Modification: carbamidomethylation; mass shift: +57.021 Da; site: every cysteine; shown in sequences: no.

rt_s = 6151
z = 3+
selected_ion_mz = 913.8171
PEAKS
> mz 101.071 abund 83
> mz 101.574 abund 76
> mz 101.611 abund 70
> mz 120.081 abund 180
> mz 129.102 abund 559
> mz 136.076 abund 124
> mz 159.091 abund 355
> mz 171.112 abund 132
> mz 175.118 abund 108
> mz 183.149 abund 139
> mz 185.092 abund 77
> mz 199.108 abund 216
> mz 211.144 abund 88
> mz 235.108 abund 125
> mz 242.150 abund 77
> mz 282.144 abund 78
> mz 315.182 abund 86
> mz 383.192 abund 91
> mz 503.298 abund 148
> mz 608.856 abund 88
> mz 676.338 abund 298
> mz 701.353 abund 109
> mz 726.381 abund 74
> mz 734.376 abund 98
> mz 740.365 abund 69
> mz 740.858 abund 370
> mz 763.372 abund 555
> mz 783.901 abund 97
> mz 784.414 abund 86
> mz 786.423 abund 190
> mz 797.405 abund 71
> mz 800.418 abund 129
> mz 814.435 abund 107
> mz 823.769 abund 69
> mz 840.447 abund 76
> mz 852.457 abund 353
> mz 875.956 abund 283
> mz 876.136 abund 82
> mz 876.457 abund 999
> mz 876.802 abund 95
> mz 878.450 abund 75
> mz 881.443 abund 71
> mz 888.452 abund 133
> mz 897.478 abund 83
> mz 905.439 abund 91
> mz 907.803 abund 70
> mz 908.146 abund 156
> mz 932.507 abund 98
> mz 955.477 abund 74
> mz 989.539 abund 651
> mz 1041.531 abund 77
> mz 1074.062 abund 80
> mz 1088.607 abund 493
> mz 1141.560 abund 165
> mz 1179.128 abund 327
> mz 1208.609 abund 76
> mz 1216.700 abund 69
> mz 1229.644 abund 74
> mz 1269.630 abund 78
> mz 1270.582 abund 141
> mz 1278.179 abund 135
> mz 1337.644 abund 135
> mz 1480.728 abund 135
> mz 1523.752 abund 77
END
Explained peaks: 175.118 -> y1, 676.338 -> y5, 763.372 -> y6, 876.457 -> y7, 989.539 -> y8, 1088.607 -> y9, 1216.700 -> y10, 608.856 -> y10²⁺, 1074.062 -> y17²⁺, 1179.128 -> y19²⁺, 1229.644 -> y20²⁺, 1278.179 -> y21²⁺, 852.457 -> y21³⁺, 876.136 -> y22³⁺, 185.092 -> b2, 282.144 -> b3, 383.192 -> b4, 1208.609 -> b11, 1337.644 -> b12, 1523.752 -> b13, 875.956 -> b15²⁺, 932.507 -> b16²⁺, 907.803 -> precursor-H2O³⁺, 908.146 -> precursor-NH3³⁺, 171.112 -> internal PT-CO, 183.149 -> internal PI-CO, 199.108 -> internal PT, 211.144 -> internal PI, 242.150 -> internal IQ, 315.182 -> internal WK, 101.071 -> Imm-Q, 120.081 -> Imm-F, 159.091 -> Imm-W
Hits:
1. [+42.0106]-AAPTPIQKTEEEWKVILSPEQFR [confident]
Modifications: acetylation on the N-terminus | Elemental formula: C125H195N31O38 | Matched intensity: 64% | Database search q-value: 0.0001 | Observed mass: 2738.429 Da | Order not fixed by the main ion series: P5-I6, Q7-E11, P19-F22

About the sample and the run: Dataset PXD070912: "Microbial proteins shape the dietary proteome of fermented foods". Sample details: material: tempeh; extract: SDS lysate, S-Trap tryptic peptides. Protein digestion was performed with trypsin. Mass spectrometer Orbitrap Exploris 480, fragmentation HCD.